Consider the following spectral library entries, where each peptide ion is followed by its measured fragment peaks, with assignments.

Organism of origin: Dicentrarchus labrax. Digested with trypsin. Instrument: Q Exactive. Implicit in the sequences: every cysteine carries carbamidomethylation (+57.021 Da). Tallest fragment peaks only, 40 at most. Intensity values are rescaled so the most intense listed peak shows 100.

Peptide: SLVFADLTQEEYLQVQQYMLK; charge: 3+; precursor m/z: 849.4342
200.139 : 9 = int QV-CO
201.123 : 100 = b2
209.103 : 18
228.134 : 14 = int QV
230.113 : 12 = int TQ
240.097 : 9 = int QE-H2O
242.150 : 15 = int LQ
247.144 : 9 = int VF
255.170 : 11
258.108 : 10 = int QE
260.197 : 23 = y2
300.192 : 40 = b3
334.139 : 21 = int FAD
356.193 : 9 = int QVQ
391.237 : 24 = y3
403.160 : 14
467.224 : 10
488.198 : 9 = int TQEE
502.276 : 8
554.300 : 34 = y4
615.313 : 9 = b6-H2O
630.286 : 8
633.323 : 10 = b6
665.330 : 11 = y5-NH3
682.364 : 21 = y5
792.409 : 10
793.391 : 24 = y6-NH3
810.417 : 46 = y6
824.406 : 13
829.446 : 8 = b8-H2O
831.435 : 15
909.485 : 56 = y7
1020.521 : 26 = y8-NH3
1037.545 : 40 = y8
1058.563 : 19
1150.628 : 23 = y9
1233.600 : 10 = b11
1313.692 : 16 = y10
1442.732 : 11 = y11
1571.775 : 9 = y12
P(correct): 99%

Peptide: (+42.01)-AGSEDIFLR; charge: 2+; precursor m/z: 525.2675
84.045 : 10 = immonium E-H2O
84.081 : 5
86.061 : 20 = a1
86.097 : 100 = immonium L/I
87.056 : 7
99.056 : 9
102.055 : 18 = immonium E
110.072 : 6
114.055 : 41 = b1
117.066 : 9 = int GS-CO
120.081 : 26 = immonium F
127.050 : 10 = int GS-H2O
145.061 : 7 = int GS
147.113 : 5
171.076 : 19 = b2
175.119 : 45 = y1
183.149 : 9
185.128 : 7
189.087 : 7 = int SE-CO
199.071 : 9 = int SE-H2O
212.102 : 5
217.082 : 9 = int SE
229.101 : 8
230.113 : 11 = a3
240.098 : 11 = b3-H2O
245.077 : 5 = int ED
246.156 : 7
256.092 : 7
258.108 : 9 = b3
261.159 : 5 = int IF
288.203 : 20 = y2
332.108 : 6 = int SED
359.239 : 10
389.129 : 10 = int GSED
435.272 : 48 = y3
458.309 : 6
548.356 : 33 = y4
663.383 : 36 = y5
792.426 : 13 = y6
936.477 : 6 = y8
P(correct): 99%